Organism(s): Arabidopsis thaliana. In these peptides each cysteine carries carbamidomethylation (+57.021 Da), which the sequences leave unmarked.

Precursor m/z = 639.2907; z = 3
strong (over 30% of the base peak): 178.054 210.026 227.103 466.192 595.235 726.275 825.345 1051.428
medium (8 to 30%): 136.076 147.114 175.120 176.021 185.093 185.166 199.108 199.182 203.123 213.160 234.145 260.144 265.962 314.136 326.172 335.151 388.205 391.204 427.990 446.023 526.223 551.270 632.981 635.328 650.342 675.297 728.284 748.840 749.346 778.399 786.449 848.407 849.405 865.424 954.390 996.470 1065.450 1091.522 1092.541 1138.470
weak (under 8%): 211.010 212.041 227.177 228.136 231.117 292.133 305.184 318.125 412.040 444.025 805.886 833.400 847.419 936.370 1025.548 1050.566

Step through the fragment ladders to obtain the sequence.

The precursor at m/z 639.2907, charge 3+, has a neutral mass of 1914.850 Da.

We read the y series from the C-terminus, starting from water plus a proton (19.018):
y1 175.120: +156.102 = R
y2 335.151: +160.031 = C(+57.02)
y3 466.192: +131.041 = M
y4 595.235: +129.043 = E
y5 726.275: +131.040 = M
y6 825.345: +99.070 = V
y7 954.390: +129.045 = E
y8 1051.428: +97.038 = P
y9 1138.470: +87.042 = S
From the last y ion to the whole peptide (MH+): 777.39 = an unresolved gap

b series | from N-terminus | start H+ (1.007):
b2 260.144: +259.137 = tentatively K + M, order unknown
b3 388.205: +128.061 = Q
b4 551.270: +163.065 = Y
b5 650.342: +99.072 = V
b6 778.399: +128.057 = Q
b7 865.424: +87.025 = S
b9 1091.522: +226.098 = tentatively E + P, order unknown

Result: [259.137 Da]QYVQSPEVMEMCR, incomplete where a mass is shown.

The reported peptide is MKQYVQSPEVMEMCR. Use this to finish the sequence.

259.137 Da is MK, whose residues add up to 259.135.
The whole peptide comes to 1914.846 Da, against 1914.850 measured.

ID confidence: 99%
Assignments:
  136.076 Y immonium
  175.120 y1
  185.093 internal-SP
  199.108 internal-PE-28
  203.123 internal-VM-28
  227.103 internal-PE
  228.136 internal-VQ
  231.117 internal-VM
  260.144 b2
  292.133 internal-QY
  314.136 internal-SPE
  318.125 y2-17
  326.172 internal-PEV
  335.151 y2
  388.205 b3
  391.204 internal-QYV
  466.192 y3
  526.223 y8^2
  551.270 b4
  595.235 y4
  650.342 b5
  726.275 y5
  778.399 b6
  825.345 y6
  847.419 b7-18
  848.407 b7-17
  865.424 b7
  936.370 y7-18
  954.390 y7
  1051.428 y8
  1091.522 b9
  1092.541 b9+i
  1138.470 y9